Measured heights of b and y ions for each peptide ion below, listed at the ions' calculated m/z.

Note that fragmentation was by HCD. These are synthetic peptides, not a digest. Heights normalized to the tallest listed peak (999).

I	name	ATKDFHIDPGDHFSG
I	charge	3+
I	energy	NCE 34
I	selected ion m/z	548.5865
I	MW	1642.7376
Ion m/z  rel_int  label
163.071  243  y2
173.092  283  b2
301.187  27  b3
310.140  95  y3
350.674  324  b6^2+
358.654  175  y7^2+
407.216  40  b7^2+
416.214  230  b4
447.199  162  y4
464.730  405  b8^2+
541.239  67  y10^2+
562.226  40  y5
563.282  81  b5
599.280  446  b11^2+
614.773  54  y11^2+
619.247  67  y6
667.810  230  b12^2+
700.341  446  b6
716.300  999  y7
736.334  81  y13^2+
786.857  13  y14^2+
813.425  81  b7
831.327  149  y8
928.452  189  b8
944.411  54  y9
1081.470  27  y10
1197.553  122  b11
END

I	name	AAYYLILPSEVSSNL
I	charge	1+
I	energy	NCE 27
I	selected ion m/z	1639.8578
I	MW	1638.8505
Ion m/z  rel_int  label
306.145  30  b3
469.208  70  b4
519.277  20  y5
582.292  360  b5
695.376  649  b6
808.460  370  b7
832.405  999  y8
905.513  20  b8
945.489  370  y9
1058.573  40  y10
1121.588  30  b10
1171.657  10  y11
1220.656  50  b11
1307.688  20  b12
1334.720  10  y12
END

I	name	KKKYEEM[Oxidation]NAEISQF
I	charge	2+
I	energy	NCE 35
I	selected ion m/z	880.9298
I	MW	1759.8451
Ion m/z  rel_int  label
166.086  333  y1
257.197  397  b2
294.145  500  y2
381.177  346  y3
385.292  166  b3
477.242  51  b7^2+
494.261  64  y4
534.263  90  b8^2+
548.355  128  b4
569.782  410  b9^2+
634.303  999  b10^2+
677.398  192  b5
690.845  384  b11^2+
694.341  64  y6
734.361  154  b12^2+
798.390  102  b13^2+
806.441  205  b6
953.476  77  b7
1067.519  64  b8
1138.556  115  b9
1267.599  218  b10
1380.683  102  b11
END

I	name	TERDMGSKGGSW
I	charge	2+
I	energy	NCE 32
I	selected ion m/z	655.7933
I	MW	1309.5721
Ion m/z  rel_int  label
205.097  579  y1
231.098  190  b2
292.129  589  y2
349.151  70  y3
387.199  90  b3
481.722  260  b9^2+
502.226  370  b4
510.232  509  b10^2+
534.267  160  y5
540.748  250  y10^2+
553.748  529  b11^2+
605.269  160  y11^2+
678.321  140  y7
690.288  320  b6
777.320  719  b7
809.361  210  y8
905.415  999  b8
962.436  280  b9
1019.457  430  b10
1080.489  80  y10
1106.490  120  b11
END

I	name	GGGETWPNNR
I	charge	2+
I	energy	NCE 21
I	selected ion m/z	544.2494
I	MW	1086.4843
Ion m/z  rel_int  label
172.072  20  b3
175.119  20  y1
289.162  10  y2
301.114  110  b4
394.196  20  y6^2+
402.162  140  b5
458.717  10  y7^2+
487.228  30  y8^2+
500.258  999  y4
588.241  260  b6
686.337  290  y5
787.385  240  y6
END

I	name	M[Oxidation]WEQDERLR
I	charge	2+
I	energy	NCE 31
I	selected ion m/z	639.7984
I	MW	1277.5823
Ion m/z  rel_int  label
175.119  709  y1
287.177  400  y4^2+
288.203  130  y2
334.122  390  b2
344.690  40  y5^2+
408.720  609  y6^2+
444.304  370  y3
463.165  260  b3
473.241  220  y7^2+
566.281  430  y8^2+
573.347  999  y4
591.223  60  b4
688.374  50  y5
706.250  180  b5
816.432  60  y6
945.475  180  y7
991.394  70  b7
1104.478  180  b8
END

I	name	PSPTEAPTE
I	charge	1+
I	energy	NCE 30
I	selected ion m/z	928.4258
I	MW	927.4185
Ion m/z  rel_int  label
185.092  183  b2
249.108  122  y2
346.161  938  y3
383.193  219  b4
417.198  341  y4
512.235  439  b5
583.272  999  b6
680.325  97  b7
744.341  646  y7
END

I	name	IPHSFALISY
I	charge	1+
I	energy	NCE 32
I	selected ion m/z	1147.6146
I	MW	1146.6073
Ion m/z  rel_int  label
211.144  40  b2
348.203  260  b3
435.235  180  b4
582.303  100  b5
653.341  999  b6
766.425  909  b7
879.509  300  b8
937.478  210  y8
966.541  90  b9
1034.531  100  y9
END

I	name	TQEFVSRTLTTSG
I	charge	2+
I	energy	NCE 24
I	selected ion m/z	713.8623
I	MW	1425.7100
Ion m/z  rel_int  label
163.071  240  y2
230.114  999  b2
264.119  390  y3
359.156  529  b3
365.167  230  y4
475.241  80  b8^2+
506.225  190  b4
531.783  50  b9^2+
579.298  50  y6
582.306  170  b10^2+
605.293  110  b5
632.830  90  b11^2+
735.400  120  y7
822.432  609  y8
848.426  110  b7
921.500  430  y9
949.474  160  b8
1062.558  579  b9
1068.568  490  y10
1163.605  470  b10
1197.611  909  y11
1264.653  130  b11
END

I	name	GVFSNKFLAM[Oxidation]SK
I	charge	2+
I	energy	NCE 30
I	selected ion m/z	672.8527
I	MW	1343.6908
Ion m/z  rel_int  label
147.113  160  y1
157.097  280  b2
234.145  410  y2
304.166  240  b3
381.180  230  y3
391.198  90  b4
452.217  380  y4
477.758  90  y8^2+
482.766  10  b9^2+
505.241  40  b5
521.273  310  y9^2+
565.301  280  y5
594.808  999  y10^2+
633.336  110  b6
644.342  70  y11^2+
712.370  549  y6
780.404  160  b7
840.465  230  y7
893.488  150  b8
954.508  200  y8
964.525  130  b9
1041.540  350  y9
1111.560  50  b10
1188.608  190  y10
1198.593  10  b11
END

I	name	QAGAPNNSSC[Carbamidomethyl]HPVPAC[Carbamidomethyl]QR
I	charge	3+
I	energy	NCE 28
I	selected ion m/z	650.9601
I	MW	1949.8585
Ion m/z  rel_int  label
200.103  90  b2
257.124  40  b3
316.153  30  y5^2+
328.162  80  b4
414.213  30  y7^2+
482.743  20  y8^2+
606.274  30  y10^2+
631.298  290  y5
649.790  60  y11^2+
706.812  80  y12^2+
730.366  10  y6
763.833  80  y13^2+
812.359  999  y14^2+
827.419  220  y7
847.878  40  y15^2+
876.389  270  y16^2+
911.907  50  y17^2+
964.478  20  y8
END

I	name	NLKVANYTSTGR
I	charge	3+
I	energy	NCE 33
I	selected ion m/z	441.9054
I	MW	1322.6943
Ion m/z  rel_int  label
175.119  110  y1
228.134  60  b2
232.140  90  y2
333.188  190  y3
356.229  30  b3
420.220  999  y4
455.298  70  b4
521.268  470  y5
526.335  60  b5
548.791  30  y10^2+
640.378  140  b6
684.331  80  y6
798.374  20  y7
803.441  30  b7
869.411  40  y8
968.480  20  y9
END